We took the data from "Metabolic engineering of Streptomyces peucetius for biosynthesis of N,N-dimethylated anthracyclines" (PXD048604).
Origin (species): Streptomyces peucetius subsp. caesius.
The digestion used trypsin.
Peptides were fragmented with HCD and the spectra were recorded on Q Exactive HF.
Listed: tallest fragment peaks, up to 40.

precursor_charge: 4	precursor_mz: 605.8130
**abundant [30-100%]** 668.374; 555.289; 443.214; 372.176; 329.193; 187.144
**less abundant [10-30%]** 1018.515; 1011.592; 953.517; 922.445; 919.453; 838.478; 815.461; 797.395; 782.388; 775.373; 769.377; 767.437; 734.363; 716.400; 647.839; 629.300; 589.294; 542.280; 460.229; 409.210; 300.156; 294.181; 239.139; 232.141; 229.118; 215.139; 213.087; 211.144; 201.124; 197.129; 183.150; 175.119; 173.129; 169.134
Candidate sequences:
  TIDPLTLEAGDYIVHEQHGVGR (0.90)
Formula: C106H166N30O35
Error: +4.0 ppm
Intensity explained: 33%
Bond coverage: 8 of 21
Precursor neutral mass: 2419.223 Da
Peak identities: [(175.12, "y1"), (232.14, "y2"), (782.39, "y7"), (919.45, "y8"), (460.23, "y8^2"), (1018.52, "y9"), (647.84, "y11^2"), (769.38, "y14^2"), (215.14, "b2"), (197.13, "b2-18"), (409.21, "b4-18"), (187.14, "a2")]